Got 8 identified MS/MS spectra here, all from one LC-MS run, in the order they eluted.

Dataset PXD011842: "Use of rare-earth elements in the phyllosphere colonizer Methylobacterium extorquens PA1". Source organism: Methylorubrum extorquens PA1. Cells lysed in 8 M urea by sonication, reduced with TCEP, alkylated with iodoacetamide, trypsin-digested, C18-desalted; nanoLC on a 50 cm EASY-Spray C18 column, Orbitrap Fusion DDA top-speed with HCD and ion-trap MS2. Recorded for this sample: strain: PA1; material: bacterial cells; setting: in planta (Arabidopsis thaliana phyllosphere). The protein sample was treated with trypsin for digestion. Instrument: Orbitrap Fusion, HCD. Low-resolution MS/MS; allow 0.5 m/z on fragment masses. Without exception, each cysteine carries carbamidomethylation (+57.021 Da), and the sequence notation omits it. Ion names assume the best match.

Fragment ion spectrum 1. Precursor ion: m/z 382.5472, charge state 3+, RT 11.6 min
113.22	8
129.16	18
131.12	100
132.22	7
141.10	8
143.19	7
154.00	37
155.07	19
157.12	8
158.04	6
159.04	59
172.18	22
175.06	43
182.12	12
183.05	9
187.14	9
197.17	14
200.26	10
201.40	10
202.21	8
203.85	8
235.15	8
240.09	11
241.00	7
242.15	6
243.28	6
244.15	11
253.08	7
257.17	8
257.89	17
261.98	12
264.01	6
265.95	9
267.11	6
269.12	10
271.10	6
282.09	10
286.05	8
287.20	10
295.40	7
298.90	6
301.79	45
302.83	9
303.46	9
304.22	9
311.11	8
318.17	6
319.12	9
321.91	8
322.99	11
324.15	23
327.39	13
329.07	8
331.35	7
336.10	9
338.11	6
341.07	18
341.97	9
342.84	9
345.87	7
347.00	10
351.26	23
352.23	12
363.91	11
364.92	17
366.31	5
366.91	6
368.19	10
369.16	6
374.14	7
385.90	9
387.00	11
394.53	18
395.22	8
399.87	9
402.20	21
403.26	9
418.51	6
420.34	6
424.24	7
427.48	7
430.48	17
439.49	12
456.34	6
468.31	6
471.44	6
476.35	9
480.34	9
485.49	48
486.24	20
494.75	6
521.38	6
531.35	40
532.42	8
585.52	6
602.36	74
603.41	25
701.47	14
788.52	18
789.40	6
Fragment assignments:
| m/z | ion |
|---|---|
| 131.12 | a2 |
| 141.10 | b2-H2O |
| 157.12 | y1-H2O |
| 159.04 | b2 |
| 175.06 | y1 |
| 269.12 | b3-H2O |
| 287.20 | b3 or y8³⁺ |
| 301.79 | y5²⁺ |
| 351.26 | y6²⁺ |
| 402.20 | y3 |
| 430.48 | y8²⁺ |
| 531.35 | y4 |
| 532.42 | y4 iso1 |
| 602.36 | y5 |
| 603.41 | y5 iso1 |
| 701.47 | y6 |
| 788.52 | y7 |
| 789.40 | y7 iso1 |
Interpretation: SAQASVAEVKR, probability 99%
Calculated mass: 1144.6200 Da
Bonds covered: 8 of 10
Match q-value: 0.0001
Source protein: Protein meaA (KEC54_01200, A0AAX3WFR7)
Order taken from the database: S1-A2, V9-K10

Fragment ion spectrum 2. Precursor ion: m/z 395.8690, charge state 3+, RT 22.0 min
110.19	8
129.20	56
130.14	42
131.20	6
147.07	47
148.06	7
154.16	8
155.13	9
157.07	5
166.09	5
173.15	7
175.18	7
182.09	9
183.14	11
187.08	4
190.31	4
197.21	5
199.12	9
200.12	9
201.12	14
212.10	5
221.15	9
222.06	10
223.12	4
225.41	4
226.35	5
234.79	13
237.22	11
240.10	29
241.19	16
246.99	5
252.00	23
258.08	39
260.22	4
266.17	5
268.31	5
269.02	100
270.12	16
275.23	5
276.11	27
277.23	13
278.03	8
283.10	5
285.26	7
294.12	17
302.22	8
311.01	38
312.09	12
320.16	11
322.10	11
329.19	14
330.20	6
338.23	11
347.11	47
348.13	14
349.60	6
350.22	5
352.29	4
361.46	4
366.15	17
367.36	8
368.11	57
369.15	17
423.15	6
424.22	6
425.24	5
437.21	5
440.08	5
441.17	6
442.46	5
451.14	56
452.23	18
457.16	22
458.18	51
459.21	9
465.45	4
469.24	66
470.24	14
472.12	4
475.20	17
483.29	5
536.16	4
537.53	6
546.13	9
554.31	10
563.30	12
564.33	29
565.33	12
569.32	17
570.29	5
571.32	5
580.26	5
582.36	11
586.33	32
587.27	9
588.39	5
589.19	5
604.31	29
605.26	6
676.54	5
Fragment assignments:
| m/z | ion |
|---|---|
| 147.07 | y1 |
| 269.02 | b2 |
| 276.11 | y2 |
| 347.11 | y3 |
| 368.11 | b3 |
| 369.15 | b3 iso1 |
| 451.14 | b4-H2O |
| 452.23 | b4-H2O iso1 |
| 457.16 | y4-H2O |
| 458.18 | y4-NH3 |
| 469.24 | b4 |
| 470.24 | b4 iso1 |
| 475.20 | y4 |
| 582.36 | b5 |
| 604.31 | y5 |
| 605.26 | y5 iso1 |
Interpretation: MHVTIEQAEK, probability 99%
Calculated mass: 1184.5860 Da
Bonds covered: 8 of 9
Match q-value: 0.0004
Source protein: Formaldehyde-sensing protein EfgA (efgA, P0DX96)
Order taken from the database: M1-H2

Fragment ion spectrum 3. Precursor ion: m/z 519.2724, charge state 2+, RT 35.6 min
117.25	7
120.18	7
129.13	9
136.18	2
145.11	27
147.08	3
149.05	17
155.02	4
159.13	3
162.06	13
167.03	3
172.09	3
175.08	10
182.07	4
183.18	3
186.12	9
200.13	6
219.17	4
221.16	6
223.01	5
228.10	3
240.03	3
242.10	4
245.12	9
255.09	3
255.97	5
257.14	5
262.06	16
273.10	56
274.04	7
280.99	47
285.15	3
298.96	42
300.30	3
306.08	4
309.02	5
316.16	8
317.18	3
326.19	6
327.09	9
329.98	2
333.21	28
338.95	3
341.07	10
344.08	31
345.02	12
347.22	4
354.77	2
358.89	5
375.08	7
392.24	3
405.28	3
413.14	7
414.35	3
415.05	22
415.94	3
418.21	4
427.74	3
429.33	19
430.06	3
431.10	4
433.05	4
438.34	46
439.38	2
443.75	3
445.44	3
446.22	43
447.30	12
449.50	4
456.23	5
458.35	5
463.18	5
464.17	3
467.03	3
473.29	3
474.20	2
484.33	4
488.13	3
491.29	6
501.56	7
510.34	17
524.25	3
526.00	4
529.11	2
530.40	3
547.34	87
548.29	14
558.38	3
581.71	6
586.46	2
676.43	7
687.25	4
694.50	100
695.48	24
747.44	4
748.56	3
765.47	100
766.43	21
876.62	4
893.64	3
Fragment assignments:
| m/z | ion |
|---|---|
| 145.11 | b2 |
| 175.08 | y1 |
| 245.12 | a3 or y2-NH3 |
| 255.09 | b3-H2O |
| 262.06 | y2 |
| 273.10 | b3 |
| 326.19 | b4-H2O |
| 327.09 | b4-NH3 |
| 333.21 | y3 |
| 344.08 | b4 |
| 429.33 | y4-NH3 |
| 438.34 | y8-H2O²⁺ |
| 446.22 | y4 |
| 447.30 | y4 iso1 |
| 473.29 | b5-H2O |
| 491.29 | b5 |
| 510.34 | precursor-H2O²⁺ |
| 547.34 | y5 |
| 548.29 | y5 iso1 |
| 694.50 | y6 |
| 695.48 | y6 iso1 |
| 747.44 | y7-H2O |
| 765.47 | y7 |
| 766.43 | y7 iso1 |
Interpretation: SGQAFTLASR, probability 99%
Calculated mass: 1036.5302 Da
Bonds covered: 8 of 9
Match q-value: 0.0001
Order taken from the database: S1-G2

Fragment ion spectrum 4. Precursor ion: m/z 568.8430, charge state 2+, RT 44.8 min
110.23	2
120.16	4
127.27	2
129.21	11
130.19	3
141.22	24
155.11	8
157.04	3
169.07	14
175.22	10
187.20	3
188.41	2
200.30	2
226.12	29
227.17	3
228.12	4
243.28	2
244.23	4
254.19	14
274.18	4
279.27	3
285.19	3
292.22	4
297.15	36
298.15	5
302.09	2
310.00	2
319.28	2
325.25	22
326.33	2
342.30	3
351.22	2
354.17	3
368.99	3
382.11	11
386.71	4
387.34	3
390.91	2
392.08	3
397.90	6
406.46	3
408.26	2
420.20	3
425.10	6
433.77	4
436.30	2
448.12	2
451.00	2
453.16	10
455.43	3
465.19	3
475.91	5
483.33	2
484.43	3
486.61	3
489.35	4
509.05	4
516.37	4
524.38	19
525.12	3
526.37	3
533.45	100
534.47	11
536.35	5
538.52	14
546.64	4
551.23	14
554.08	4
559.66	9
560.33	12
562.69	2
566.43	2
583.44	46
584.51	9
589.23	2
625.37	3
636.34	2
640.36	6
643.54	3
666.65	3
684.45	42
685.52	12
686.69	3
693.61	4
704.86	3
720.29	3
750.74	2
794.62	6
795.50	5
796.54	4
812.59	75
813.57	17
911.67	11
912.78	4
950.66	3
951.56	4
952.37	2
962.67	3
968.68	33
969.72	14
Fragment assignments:
| m/z | ion |
|---|---|
| 175.22 | y1 |
| 228.12 | b2 |
| 297.15 | a3 |
| 325.25 | b3 |
| 387.34 | y3 |
| 436.30 | b5-NH3 |
| 453.16 | b5 |
| 484.43 | y4 |
| 559.66 | precursor-H2O²⁺ |
| 636.34 | b7-NH3 |
| 684.45 | y6 |
| 685.52 | y6 iso1 |
| 794.62 | y8-H2O |
| 812.59 | y8 |
| 813.57 | y8 iso1 |
| 962.67 | b10 |
Interpretation: LNPAGSIPVLR, probability 90%
Calculated mass: 1135.6713 Da
Bonds covered: 6 of 10
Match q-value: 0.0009
Order taken from the database: L1-N2, A4-G5, S6-I7, V9-L10

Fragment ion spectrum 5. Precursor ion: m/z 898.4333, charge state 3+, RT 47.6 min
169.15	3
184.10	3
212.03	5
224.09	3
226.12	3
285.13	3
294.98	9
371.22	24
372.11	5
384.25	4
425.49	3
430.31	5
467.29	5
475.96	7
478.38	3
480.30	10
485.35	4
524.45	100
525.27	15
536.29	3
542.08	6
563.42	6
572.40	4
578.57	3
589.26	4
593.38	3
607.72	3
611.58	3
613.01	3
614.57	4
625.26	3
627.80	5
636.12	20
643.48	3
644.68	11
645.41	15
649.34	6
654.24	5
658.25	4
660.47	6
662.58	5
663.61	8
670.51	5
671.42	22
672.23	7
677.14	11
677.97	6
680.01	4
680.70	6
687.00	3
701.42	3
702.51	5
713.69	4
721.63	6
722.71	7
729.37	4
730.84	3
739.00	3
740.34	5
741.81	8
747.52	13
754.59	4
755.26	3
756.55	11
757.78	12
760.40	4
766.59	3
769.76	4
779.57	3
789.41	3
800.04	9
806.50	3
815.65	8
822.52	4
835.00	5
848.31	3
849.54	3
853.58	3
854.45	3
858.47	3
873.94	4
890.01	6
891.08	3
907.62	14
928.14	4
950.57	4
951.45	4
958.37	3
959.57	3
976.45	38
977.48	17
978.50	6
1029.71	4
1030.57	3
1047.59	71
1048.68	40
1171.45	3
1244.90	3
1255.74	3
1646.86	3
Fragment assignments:
| m/z | ion |
|---|---|
| 169.15 | b2-NH3 |
| 371.22 | y3 |
| 372.11 | y3 iso1 |
| 524.45 | y10²⁺ |
| 644.68 | b12²⁺ |
| 671.42 | b13-H2O²⁺ |
| 729.37 | b7-H2O |
| 730.84 | b14²⁺ |
| 747.52 | b7 |
| 848.31 | b8 |
| 853.58 | y8 |
| 950.57 | y9 |
| 976.45 | b9 |
| 977.48 | b9 iso1 |
| 1047.59 | y10 |
| 1048.68 | y10 iso1 |
| 1646.86 | b16 |
Interpretation: KGMADDETQPNTATSVPPVGPNDPVR, probability 90%
Calculated mass: 2692.2763 Da
Bonds covered: 9 of 25
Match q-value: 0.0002
Source protein: Sec-independent protein translocase protein TatA (tatA, A9W7L6)
Order taken from the database: K1-E7, P10-T12, A13-T14, S15-V16, V19-D23, P24-R26

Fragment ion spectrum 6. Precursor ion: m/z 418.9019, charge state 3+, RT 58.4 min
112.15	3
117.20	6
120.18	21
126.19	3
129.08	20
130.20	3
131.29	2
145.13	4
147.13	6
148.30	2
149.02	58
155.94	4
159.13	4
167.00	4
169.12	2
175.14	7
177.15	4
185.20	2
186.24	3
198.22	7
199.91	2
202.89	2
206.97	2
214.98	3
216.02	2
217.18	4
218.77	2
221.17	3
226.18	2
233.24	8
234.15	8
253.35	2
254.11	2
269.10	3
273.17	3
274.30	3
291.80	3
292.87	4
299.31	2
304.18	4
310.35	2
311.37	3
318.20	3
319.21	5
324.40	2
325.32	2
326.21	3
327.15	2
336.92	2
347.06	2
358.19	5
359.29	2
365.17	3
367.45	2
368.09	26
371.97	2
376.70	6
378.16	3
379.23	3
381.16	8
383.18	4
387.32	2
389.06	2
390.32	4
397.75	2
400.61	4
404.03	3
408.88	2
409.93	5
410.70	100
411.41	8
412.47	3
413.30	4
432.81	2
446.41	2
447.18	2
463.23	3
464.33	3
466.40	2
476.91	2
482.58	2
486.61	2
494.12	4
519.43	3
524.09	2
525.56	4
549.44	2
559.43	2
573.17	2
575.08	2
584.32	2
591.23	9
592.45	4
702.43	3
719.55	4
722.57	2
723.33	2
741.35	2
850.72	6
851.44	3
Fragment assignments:
| m/z | ion |
|---|---|
| 120.18 | imm F |
| 129.08 | y1-H2O |
| 145.13 | b2 |
| 147.13 | y1 |
| 234.15 | y2 |
| 591.23 | y5 |
| 719.55 | y6 |
Interpretation: SGFIMKPLFSK, probability 99%
Calculated mass: 1253.6842 Da
Bonds covered: 5 of 10
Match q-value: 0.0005
Order taken from the database: S1-G2, F3-M5, P7-F9

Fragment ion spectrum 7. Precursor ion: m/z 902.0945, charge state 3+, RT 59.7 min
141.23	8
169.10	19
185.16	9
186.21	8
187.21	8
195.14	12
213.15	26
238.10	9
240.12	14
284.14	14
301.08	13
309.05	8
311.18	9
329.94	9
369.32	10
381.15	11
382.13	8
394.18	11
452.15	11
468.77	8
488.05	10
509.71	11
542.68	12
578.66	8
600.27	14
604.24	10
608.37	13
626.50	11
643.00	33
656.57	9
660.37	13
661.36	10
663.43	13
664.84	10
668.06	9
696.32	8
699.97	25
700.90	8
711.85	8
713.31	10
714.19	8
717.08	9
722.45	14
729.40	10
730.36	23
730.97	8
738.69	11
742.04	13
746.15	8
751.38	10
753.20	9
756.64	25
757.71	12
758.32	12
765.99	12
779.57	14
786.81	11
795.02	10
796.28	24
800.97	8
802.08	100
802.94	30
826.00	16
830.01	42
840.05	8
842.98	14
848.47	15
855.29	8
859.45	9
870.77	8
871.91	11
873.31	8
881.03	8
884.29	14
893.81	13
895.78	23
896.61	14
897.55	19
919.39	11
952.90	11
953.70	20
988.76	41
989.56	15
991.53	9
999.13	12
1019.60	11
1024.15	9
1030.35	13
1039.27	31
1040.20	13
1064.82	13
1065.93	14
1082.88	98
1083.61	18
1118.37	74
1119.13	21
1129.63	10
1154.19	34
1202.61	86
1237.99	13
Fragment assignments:
| m/z | ion |
|---|---|
| 213.15 | b2-H2O |
| 284.14 | b3-H2O |
| 381.15 | b4-H2O |
| 452.15 | b5-H2O |
| 643.00 | y12²⁺ |
| 699.97 | y13²⁺ |
| 729.40 | b8 |
| 756.64 | y14²⁺ |
| 802.08 | y23³⁺ |
| 830.01 | y15²⁺ |
| 855.29 | y8-H2O |
| 873.31 | y8 |
| 895.78 | y16²⁺ |
| 952.90 | y17²⁺ |
| 988.76 | y18²⁺ |
| 1039.27 | y19²⁺ |
| 1082.88 | y20²⁺ |
| 1118.37 | y21²⁺ |
Interpretation: ETAPAASTADMFLNPQGEPDRAASTR, probability 99%
Calculated mass: 2703.2559 Da
Bonds covered: 12 of 25
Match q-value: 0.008
Order taken from the database: E1-A3, P4-A5, P15-E18, P19-R26

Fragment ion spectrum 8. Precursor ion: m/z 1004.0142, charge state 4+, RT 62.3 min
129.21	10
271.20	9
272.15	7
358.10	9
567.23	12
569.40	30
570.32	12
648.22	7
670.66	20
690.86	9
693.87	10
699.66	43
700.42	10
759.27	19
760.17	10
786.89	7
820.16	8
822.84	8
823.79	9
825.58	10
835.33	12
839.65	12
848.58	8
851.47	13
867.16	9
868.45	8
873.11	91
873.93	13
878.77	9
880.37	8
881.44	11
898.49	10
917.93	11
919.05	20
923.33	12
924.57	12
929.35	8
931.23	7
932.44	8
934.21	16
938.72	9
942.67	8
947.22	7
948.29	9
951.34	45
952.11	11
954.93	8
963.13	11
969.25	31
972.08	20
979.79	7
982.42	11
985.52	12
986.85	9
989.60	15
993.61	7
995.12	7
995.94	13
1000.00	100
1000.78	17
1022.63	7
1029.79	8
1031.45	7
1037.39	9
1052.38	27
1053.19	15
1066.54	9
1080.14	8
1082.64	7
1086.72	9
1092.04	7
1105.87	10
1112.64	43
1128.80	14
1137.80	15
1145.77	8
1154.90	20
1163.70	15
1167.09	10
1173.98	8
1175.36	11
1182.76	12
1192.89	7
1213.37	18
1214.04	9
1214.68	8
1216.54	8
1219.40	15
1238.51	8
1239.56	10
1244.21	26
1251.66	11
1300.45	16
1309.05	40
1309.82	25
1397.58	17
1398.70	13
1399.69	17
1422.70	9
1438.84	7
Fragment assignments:
| m/z | ion |
|---|---|
| 699.66 | y12²⁺ |
| 825.58 | y14²⁺ |
| 873.11 | b26³⁺ |
| 989.60 | y8 |
| 1052.38 | b22²⁺ |
| 1163.70 | y10 |
| 1182.76 | b24²⁺ |
| 1251.66 | b25²⁺ |
| 1300.45 | y11 or b26-NH3²⁺ |
| 1309.05 | b26²⁺ |
| 1397.58 | y12 |
| 1398.70 | y12 iso1 |
Interpretation: AAAAGPLKGVLGVTDRPNVSIDFNHDPHSSTFHLDQTK, probability 90%
Calculated mass: 4012.0191 Da
Bonds covered: 6 of 37
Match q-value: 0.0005
Order taken from the database: A1-D22, F23-N24, P27-H28, T31-K38